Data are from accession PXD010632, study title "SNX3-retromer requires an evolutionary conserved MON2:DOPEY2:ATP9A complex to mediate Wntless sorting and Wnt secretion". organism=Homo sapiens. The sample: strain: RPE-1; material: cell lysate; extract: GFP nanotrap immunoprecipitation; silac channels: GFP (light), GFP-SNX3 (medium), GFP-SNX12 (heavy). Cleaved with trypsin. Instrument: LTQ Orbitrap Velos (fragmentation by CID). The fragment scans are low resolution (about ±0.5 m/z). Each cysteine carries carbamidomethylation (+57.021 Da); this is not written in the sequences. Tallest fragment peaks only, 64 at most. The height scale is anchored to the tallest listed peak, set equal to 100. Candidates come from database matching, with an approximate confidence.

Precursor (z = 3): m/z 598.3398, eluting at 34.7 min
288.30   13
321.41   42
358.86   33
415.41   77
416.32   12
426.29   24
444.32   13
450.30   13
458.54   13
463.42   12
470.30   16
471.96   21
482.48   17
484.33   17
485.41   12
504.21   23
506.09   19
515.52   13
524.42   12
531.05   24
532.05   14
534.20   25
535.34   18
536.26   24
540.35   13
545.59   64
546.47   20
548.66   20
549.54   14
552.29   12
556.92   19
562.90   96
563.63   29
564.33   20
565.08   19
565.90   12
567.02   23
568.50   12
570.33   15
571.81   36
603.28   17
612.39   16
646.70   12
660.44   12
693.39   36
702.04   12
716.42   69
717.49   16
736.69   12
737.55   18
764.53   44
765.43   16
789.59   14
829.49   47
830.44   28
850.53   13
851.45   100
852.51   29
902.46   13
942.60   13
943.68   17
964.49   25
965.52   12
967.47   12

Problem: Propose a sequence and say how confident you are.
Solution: AR(+10)HEVLLISAEQDK(+8)R(+10) [firm]

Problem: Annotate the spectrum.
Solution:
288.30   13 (none)
321.41   42 (y2)
358.86   33 (b6++)
415.41   77 (b7++)
416.32   12 (none)
426.29   24 (y7++)
444.32   13 (none)
450.30   13 (none)
458.54   13 (none)
463.42   12 (none)
470.30   16 (none)
471.96   21 (b8++)
482.48   17 (none)
484.33   17 (none)
485.41   12 (none)
504.21   23 (b4)
506.09   19 (none)
515.52   13 (b9++)
524.42   12 (none)
531.05   24 (none)
532.05   14 (none)
534.20   25 (none)
535.34   18 (none)
536.26   24 (none)
540.35   13 (none)
545.59   64 (none)
546.47   20 (none)
548.66   20 (none)
549.54   14 (none)
552.29   12 (none)
556.92   19 (none)
562.90   96 (none)
563.63   29 (none)
564.33   20 (y4)
565.08   19 (none)
565.90   12 (none)
567.02   23 (none)
568.50   12 (none)
570.33   15 (none)
571.81   36 (none)
603.28   17 (b5)
612.39   16 (none)
646.70   12 (none)
660.44   12 (none)
693.39   36 (y5)
702.04   12 (none)
716.42   69 (b6)
717.49   16 (b6 isotope)
736.69   12 (none)
737.55   18 (none)
764.53   44 (y6)
765.43   16 (y6 isotope)
789.59   14 (none)
829.49   47 (b7)
830.44   28 (b7 isotope)
850.53   13 (none)
851.45   100 (y7)
852.51   29 (y7 isotope)
902.46   13 (none)
942.60   13 (b8)
943.68   17 (none)
964.49   25 (y8)
965.52   12 (y8 isotope)
967.47   12 (none)

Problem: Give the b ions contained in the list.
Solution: b4, b5, b6, b7, b8 and b9.

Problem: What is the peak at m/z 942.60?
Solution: Peak at m/z 942.60, assigned b8: the first 8 residues (ARHEVLLI), charge 1+.

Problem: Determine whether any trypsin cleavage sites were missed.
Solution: No site was missed.